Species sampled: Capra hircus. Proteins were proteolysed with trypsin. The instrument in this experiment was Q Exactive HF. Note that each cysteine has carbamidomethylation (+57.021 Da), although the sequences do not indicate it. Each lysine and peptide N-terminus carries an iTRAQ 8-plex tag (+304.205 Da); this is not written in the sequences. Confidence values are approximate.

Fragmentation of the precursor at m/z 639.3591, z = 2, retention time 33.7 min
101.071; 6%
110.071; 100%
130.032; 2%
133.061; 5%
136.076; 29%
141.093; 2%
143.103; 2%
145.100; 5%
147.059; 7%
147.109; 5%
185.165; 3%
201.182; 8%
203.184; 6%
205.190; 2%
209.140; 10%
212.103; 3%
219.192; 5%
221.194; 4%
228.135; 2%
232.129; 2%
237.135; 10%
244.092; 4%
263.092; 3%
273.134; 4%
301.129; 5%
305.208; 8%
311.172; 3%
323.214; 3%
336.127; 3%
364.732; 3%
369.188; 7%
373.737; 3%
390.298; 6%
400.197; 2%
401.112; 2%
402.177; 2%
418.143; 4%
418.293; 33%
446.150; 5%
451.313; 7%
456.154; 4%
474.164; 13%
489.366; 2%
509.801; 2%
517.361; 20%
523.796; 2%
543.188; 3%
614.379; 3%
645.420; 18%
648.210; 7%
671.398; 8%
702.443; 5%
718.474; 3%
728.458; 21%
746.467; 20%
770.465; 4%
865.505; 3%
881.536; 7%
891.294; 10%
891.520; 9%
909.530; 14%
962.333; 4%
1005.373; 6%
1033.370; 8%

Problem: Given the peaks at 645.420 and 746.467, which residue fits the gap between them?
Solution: The two peaks differ by 101.047; this matches threonine (T), residue mass 101.048.

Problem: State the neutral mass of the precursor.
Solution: That works out to 1276.704 Da: (m/z − 1.00728) × 2.

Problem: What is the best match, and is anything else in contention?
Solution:
- IVQTYHVN	very high

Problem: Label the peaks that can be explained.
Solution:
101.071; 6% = immonium Q
110.071; 100% = immonium H
130.032; 2% = ?
133.061; 5% = y1
136.076; 29% = immonium Y
141.093; 2% = ?
143.103; 2% = ?
145.100; 5% = ?
147.059; 7% = ?
147.109; 5% = ?
185.165; 3% = ?
201.182; 8% = ?
203.184; 6% = ?
205.190; 2% = ?
209.140; 10% = internal HV-28
212.103; 3% = ?
219.192; 5% = ?
221.194; 4% = ?
228.135; 2% = internal VQ
232.129; 2% = y2
237.135; 10% = internal HV
244.092; 4% = ?
263.092; 3% = ?
273.134; 4% = internal YH-28
301.129; 5% = internal YH
305.208; 8% = cleaved tag
311.172; 3% = ?
323.214; 3% = ?
336.127; 3% = ?
364.732; 3% = ?
369.188; 7% = y3
373.737; 3% = ?
390.298; 6% = a1
400.197; 2% = internal YHV
401.112; 2% = ?
402.177; 2% = internal TYH
418.143; 4% = ?
418.293; 33% = b1
446.150; 5% = ?
451.313; 7% = ?
456.154; 4% = ?
474.164; 13% = ?
489.366; 2% = a2
509.801; 2% = ?
517.361; 20% = b2
523.796; 2% = b6(2+)
543.188; 3% = ?
614.379; 3% = ?
645.420; 18% = b3
648.210; 7% = ?
671.398; 8% = ?
702.443; 5% = ?
718.474; 3% = a4
728.458; 21% = b4-18
746.467; 20% = b4
770.465; 4% = ?
865.505; 3% = ?
881.536; 7% = a5
891.294; 10% = ?
891.520; 9% = b5-18
909.530; 14% = b5
962.333; 4% = ?
1005.373; 6% = ?
1033.370; 8% = ?

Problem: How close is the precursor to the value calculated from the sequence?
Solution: The expected m/z is 639.3614, making the error -3.6 ppm.

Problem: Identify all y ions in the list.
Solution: y1, y2 and y3.